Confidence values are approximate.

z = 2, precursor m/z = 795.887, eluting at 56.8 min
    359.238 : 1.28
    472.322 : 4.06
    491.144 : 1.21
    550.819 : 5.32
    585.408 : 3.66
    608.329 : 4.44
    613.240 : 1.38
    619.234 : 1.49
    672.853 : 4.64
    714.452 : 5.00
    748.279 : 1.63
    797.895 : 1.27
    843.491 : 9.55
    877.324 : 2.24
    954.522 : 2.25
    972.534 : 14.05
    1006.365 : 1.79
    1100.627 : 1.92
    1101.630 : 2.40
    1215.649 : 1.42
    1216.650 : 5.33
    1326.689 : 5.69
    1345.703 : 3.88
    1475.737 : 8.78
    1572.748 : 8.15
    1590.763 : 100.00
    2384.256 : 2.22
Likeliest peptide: DMEDKEEELLLAR (high)
Molecular formula: C66H111N17O26S; Theoretical neutral mass: 1589.7607 Da; Bonds covered: 10 of 12; Source protein: Complement C3-like (LOC113097363, A0A6P6PBH0); Residues the ladder does not order: L11-R13
Fragment assignments:
y3	359.24
y4	472.32
b4	491.14
y9^2	550.82
y5	585.41
y10^2	608.33
b5	619.23
y11^2	672.85
y6	714.45
b6	748.28
y7	843.49
b7	877.32
y8-H2O	954.52
y8	972.53
b8	1006.37
y9	1100.63
y9 isotope	1101.63
y10	1215.65
y11-H2O	1326.69
y12	1475.74
p	1590.76

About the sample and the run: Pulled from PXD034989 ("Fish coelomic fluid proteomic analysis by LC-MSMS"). The proteins had been digested by trypsin. For these measurements the instrument was timsTOF Pro.